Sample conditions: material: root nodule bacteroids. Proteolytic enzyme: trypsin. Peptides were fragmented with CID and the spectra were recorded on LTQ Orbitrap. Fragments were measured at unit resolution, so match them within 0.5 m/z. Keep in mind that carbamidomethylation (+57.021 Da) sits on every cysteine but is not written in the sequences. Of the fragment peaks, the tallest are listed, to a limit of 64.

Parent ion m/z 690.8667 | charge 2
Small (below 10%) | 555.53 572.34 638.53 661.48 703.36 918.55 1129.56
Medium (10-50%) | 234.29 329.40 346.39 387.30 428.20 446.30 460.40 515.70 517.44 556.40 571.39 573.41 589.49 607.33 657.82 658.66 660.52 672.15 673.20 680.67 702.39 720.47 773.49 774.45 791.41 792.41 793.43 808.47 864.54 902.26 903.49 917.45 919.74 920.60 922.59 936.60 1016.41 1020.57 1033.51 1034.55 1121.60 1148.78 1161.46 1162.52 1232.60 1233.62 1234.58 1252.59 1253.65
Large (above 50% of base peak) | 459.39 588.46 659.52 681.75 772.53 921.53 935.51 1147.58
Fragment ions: y2 234.29, y4 446.30, y5 517.44, y6 680.67, y7 808.47, y8 921.53, y9 1020.57, y10 1121.60, y11 1252.59, b5 573.41, b7 864.54, b8 935.51, b10 1147.58, b11 1234.58, y4-H2O 428.20, b5-H2O 555.53, b5-NH3 556.40, b8-H2O 917.45, b10-H2O 1129.56, precursor-H2O++ 681.75, y8 13C 922.59, b8 13C 936.60, b10 13C 1148.78, y11 13C 1253.65
Proposed sequence: KMTVIQYAPDSK, probability 99%
Modifications: none
Elemental formula: C61H101N15O19S
Calculated mass: 1379.7119 Da
Error: +5.0 ppm
Bonds covered: 10 of 11
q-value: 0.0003
From protein: Nitrogenase iron protein (GGE66_006889, A0A7X0A261)
Location: 157-168
Measured neutral mass: 1379.719 Da